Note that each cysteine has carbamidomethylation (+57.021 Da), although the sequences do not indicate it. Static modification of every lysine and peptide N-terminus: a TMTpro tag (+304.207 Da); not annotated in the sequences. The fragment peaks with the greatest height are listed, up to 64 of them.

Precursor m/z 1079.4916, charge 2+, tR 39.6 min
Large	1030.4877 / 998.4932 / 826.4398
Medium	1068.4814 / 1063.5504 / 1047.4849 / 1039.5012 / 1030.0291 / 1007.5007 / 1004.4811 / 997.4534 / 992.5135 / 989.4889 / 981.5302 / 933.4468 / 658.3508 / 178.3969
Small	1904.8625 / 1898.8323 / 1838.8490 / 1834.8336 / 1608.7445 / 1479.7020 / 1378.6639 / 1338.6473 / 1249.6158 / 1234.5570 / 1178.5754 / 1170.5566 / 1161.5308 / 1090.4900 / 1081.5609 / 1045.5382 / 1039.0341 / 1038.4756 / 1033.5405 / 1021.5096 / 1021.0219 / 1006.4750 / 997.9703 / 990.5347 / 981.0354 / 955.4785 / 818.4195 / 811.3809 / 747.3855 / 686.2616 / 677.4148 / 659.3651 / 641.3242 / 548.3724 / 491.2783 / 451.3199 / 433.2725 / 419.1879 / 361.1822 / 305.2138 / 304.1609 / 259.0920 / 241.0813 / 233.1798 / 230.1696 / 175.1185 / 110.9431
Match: M(ox)ETEADAPS(ph)PAPSLGER
Reliability: very strong, 99%
Modifications: oxidation on M1 and phosphorylation on S9
Formula: C80[13C]7H142N21[15N]2O36PS
Calculated mass: 2156.9622 Da
Precursor mass error: +3.0 ppm
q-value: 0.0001
Residues the ladder does not order: M1-E4, A5-D6, P8-S9, P10-A11, P12-L14
Ion assignments:
ion	m/z
y1	175.12
y2	304.16
intact tag	305.21
y3	361.18
y6-17	641.32
y6	658.35
b4-64	747.39
b4	811.38
b5-64	818.42
y8	826.44
b6-64	933.45
y10-98	992.51
b6	997.45
b7-64	1004.48
parent-64^2+	1047.48
y11-98	1063.55
b7	1068.48
y10	1090.49
y11	1161.53
y12-98	1178.58
b9-98	1234.56
y13-98	1249.62
y14-98	1378.66
y15-98	1479.70
y16-98	1608.74

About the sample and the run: The biological source of the sample is Homo sapiens. Digestion of the proteins employed trypsin. Precursors were fragmented using HCD; instrument: Orbitrap Fusion Lumos.